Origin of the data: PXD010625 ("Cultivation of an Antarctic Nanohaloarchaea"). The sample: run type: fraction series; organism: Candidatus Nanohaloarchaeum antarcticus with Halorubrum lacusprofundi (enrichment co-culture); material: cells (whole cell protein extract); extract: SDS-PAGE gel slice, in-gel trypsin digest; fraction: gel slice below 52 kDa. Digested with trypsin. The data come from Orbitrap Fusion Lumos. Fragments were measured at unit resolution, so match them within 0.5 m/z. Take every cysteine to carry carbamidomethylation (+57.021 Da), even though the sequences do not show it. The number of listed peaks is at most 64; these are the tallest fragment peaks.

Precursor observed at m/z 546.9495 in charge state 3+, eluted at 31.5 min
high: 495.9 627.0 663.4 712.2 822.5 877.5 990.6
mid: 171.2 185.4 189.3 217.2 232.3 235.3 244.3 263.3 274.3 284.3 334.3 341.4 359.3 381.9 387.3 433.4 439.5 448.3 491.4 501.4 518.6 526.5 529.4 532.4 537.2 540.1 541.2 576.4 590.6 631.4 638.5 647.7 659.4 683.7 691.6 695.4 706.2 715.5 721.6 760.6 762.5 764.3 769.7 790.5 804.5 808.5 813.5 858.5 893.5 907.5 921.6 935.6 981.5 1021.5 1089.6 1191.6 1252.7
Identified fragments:
232.3  y2
448.3  y4
576.4  y5
663.4  y6
990.6  y9
495.9  y9^2
1089.6  y10
1252.7  y11
627.0  y11^2
683.7  y12^2
712.2  y13^2
769.7  y14^2
217.2  b2
274.3  b3
387.3  b4
1191.6  b11
760.6  y14-H2O^2
631.4  b6-H2O
695.4  b13-H2O^2
439.5  y8^2 or b8^2
762.5  y7 or b7
877.5  y8 or b8
Proposed sequence: TDGLYVLDVSKTDGR [99%]
Formula: C70H115N19O26; Calculated monoisotopic mass: 1637.8261 Da; Intensity explained: 58%; Cleavages seen: 10 of 14; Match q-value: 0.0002; Precursor neutral mass: 1637.827 Da; Residues whose order the peaks leave open: L7-V9, T12-D13, G14-R15